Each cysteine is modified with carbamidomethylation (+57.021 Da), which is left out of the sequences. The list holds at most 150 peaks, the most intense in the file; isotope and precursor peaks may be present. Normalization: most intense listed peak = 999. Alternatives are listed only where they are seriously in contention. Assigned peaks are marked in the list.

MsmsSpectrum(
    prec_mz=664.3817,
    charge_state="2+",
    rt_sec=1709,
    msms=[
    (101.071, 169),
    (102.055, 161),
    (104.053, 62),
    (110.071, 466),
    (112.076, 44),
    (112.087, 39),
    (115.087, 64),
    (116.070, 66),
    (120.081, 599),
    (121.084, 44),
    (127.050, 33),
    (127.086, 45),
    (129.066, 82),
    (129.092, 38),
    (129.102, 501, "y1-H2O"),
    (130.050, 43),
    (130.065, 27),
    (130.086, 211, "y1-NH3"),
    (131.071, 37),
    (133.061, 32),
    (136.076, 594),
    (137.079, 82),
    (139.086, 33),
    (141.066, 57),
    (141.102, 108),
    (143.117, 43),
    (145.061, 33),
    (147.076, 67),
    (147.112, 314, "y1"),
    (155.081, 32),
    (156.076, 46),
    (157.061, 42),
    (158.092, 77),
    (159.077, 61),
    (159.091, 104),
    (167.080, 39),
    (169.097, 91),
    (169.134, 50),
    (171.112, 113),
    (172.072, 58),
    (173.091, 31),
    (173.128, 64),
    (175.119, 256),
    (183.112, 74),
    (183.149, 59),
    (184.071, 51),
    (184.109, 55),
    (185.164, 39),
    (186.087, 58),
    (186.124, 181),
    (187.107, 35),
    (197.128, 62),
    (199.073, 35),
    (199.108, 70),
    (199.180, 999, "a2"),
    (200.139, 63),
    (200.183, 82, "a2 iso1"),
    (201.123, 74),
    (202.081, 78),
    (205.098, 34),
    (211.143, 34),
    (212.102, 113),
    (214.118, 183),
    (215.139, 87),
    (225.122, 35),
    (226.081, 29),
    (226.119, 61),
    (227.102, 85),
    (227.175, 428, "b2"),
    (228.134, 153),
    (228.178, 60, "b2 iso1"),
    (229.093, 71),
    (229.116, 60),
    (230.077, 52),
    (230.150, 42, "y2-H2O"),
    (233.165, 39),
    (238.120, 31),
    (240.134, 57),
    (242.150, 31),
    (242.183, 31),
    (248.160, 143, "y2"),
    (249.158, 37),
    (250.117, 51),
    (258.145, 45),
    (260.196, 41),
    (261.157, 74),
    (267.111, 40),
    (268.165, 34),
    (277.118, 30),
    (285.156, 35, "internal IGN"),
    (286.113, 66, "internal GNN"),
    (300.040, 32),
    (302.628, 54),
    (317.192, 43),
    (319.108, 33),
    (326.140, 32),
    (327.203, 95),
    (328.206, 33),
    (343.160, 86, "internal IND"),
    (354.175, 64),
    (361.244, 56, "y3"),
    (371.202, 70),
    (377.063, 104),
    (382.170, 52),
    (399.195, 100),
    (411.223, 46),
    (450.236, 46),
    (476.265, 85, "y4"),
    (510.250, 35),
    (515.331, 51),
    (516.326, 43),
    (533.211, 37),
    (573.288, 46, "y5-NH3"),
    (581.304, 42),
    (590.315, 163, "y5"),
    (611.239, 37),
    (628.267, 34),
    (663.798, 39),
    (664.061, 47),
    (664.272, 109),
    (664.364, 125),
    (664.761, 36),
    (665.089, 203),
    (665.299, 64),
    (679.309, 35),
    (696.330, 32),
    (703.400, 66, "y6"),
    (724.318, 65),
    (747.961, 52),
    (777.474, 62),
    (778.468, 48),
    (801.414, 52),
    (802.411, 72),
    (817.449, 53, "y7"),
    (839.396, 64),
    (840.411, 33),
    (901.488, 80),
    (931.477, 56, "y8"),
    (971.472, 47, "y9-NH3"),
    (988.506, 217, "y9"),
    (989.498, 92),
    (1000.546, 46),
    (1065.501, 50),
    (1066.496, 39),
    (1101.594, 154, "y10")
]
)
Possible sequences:
* LIIGNNINDITK, confident, 99%
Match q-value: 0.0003
Protein: Ribonuclease, putative (PF3D7_1009200, Q8IJV3)
Protein positions: 514-525
Neutral mass: 1326.749 Da
Residues whose order the peaks leave open: none

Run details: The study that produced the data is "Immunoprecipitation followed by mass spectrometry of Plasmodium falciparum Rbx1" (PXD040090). The sample analysed here came from Plasmodium falciparum 3D7. Interaction partners of the Plasmodium falciparum RING-box protein Rbx1 were identified by Myc-Trap immunoprecipitation from parasites episomally expressing myc-tagged PfRbx1. Wild type D10 parasites processed the same way served as the control, with three experiments each. The sample: genotype: episomal PfRbx1-myc expression; treatment: Myc-Trap immunoprecipitation; extract: anti-Myc immunoprecipitate eluate. The proteins had been digested by trypsin. MS instrument: Q Exactive HF | fragmentation: HCD.